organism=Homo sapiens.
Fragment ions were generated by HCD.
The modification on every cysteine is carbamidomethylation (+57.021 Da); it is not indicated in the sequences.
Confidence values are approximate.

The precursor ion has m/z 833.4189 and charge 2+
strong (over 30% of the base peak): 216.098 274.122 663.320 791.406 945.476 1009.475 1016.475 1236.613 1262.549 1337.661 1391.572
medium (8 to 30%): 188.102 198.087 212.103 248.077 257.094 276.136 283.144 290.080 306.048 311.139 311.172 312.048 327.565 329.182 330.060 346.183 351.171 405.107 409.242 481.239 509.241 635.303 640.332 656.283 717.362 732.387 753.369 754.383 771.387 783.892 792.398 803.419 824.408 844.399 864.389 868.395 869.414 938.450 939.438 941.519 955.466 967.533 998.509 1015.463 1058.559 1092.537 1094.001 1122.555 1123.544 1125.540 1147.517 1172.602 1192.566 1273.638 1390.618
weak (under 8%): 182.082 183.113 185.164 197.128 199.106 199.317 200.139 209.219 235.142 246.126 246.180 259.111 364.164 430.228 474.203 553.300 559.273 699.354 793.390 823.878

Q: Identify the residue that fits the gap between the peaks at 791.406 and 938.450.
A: gap=147.044; residue=methionine (M) with oxidation; residue mass=147.035

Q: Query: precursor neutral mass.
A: 1664.823 Da, from (m/z − 1.00728) × 2.

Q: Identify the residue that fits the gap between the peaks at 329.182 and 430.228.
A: The match is threonine (T): gap 101.046, residue mass 101.048.

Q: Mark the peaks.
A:
m/z 1009.475: y9
m/z 1337.661: y12
m/z 945.476: y9-CH4SO
m/z 1236.613: y11
m/z 216.098: b2
m/z 791.406: y7
m/z 311.172: b3-H2O
m/z 1172.602: y11-CH4SO
m/z 1122.555: y10
m/z 329.182: b3
m/z 938.450: y8
m/z 188.102: a2
m/z 1058.559: y10-CH4SO
m/z 717.362: y13-NH3++
m/z 635.303: y6
m/z 481.239: y4
m/z 824.408: prec-H2O++
m/z 640.332: b6-NH3
m/z 967.533: b9-CH4SO
m/z 198.087: b2-H2O
m/z 430.228: b4
m/z 182.082: y1

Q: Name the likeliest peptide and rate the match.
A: NTLTNIAM(ox)RPGLEGY
Confidence in the match: firm, 99%
Not ruled out: -

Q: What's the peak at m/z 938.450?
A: The ion at m/z 938.450 is y8, corresponding to the last 8 residues (MRPGLEGY), charge 1+.